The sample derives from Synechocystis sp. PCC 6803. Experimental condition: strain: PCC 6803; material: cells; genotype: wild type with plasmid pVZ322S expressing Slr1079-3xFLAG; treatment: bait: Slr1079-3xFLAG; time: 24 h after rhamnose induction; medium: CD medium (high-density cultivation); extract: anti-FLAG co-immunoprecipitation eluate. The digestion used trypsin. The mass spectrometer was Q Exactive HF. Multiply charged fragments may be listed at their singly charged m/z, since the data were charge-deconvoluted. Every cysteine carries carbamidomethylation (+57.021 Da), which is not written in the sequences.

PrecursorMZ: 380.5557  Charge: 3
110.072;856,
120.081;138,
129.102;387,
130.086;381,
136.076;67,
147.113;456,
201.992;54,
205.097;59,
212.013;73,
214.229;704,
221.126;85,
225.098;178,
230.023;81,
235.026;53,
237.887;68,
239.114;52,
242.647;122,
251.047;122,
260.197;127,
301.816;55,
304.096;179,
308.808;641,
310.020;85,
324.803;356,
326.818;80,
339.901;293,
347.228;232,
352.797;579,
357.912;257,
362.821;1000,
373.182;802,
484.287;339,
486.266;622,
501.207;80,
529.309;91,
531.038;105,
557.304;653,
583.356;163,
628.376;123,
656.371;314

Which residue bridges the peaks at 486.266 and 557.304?
The residue matching the gap of 71.038 is alanine (A), residue mass 71.037.

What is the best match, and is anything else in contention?
RTDLAVHSLK
Assignment confidence: near certain, 99%

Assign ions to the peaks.
110.072 (Imm-H); 129.102 (y1-18); 130.086 (y1-17); 147.113 (y1); 225.098 (internal HS); 242.647 (y4(2+)); 260.197 (y2); 347.228 (y3); 373.182 (b3); 484.287 (y4); 486.266 (b4); 529.309 (a5); 557.304 (b5); 583.356 (y5); 628.376 (a6); 656.371 (b6)

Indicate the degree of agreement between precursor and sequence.
Taking 380.5559 as the calculated m/z, the error equals -0.5 ppm.

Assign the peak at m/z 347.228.
mz=347.228; ion=y3; description=the last 3 residues (SLK), charge 1+